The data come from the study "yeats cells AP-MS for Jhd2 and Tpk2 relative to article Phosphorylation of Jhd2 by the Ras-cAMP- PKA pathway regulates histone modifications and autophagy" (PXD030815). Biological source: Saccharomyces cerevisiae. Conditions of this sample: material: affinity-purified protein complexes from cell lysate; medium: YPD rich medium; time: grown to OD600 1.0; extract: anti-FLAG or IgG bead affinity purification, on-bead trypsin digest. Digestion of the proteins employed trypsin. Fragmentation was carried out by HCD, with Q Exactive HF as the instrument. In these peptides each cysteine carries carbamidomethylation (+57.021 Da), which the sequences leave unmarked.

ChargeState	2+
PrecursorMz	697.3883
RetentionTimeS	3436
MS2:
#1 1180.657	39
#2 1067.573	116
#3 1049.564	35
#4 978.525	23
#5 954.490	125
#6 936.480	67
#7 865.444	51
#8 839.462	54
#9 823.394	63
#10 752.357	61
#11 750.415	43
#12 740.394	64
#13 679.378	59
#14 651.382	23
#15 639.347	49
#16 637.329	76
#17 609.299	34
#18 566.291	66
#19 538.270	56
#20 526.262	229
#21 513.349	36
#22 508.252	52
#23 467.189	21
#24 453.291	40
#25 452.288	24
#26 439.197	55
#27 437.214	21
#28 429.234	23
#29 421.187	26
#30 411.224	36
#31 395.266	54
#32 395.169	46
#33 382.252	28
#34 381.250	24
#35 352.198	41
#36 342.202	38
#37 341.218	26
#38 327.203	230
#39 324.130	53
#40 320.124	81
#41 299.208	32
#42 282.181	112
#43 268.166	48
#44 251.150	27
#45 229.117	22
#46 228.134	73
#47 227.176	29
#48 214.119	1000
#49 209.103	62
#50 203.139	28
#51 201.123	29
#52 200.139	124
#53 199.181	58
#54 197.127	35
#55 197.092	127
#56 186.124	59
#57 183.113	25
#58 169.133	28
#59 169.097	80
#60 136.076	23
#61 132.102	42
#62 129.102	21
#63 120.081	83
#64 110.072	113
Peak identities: y1 +I at 132.102 | y2 +A at 203.139 | y5 +HAD at 526.262 | y6 +L at 639.347 | y7 +T at 740.394 | y8 +V at 839.462 | y9 +D at 954.490 | y10 +L at 1067.573 | y11 +I at 1180.657 | b2 +VN at 214.119 | b3 +I at 327.203 | y5-H2O at 508.252 | y9-H2O at 936.480 | y10-H2O at 1049.564 | b2-NH3 at 197.092 | a2 at 186.124 | a3 at 299.208 | int. VT-H2O at 183.113 | int. IL-CO at 199.181 | int. NI-CO at 200.139 | int. VT at 201.123 | int. HA at 209.103 | int. IL at 227.176 | int. NI at 228.134 | int. LD at 229.117 | int. LH at 251.150 | int. HAD at 324.130 | int. NIL at 341.218 | int. ILD at 342.202 | int. TLH at 352.198 | int. HADA at 395.169 | int. LDVT at 429.234 | int. LHAD at 437.214 | imm H at 110.072
ID: VNILDVTLHADAI (very high, 99%)
Mass error: +0.6 ppm
Share of listed intensity explained: 69%
Cleavages seen: 9 of 12
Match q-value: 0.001
Species: Saccharomyces cerevisiae
Observed mass: 1392.762 Da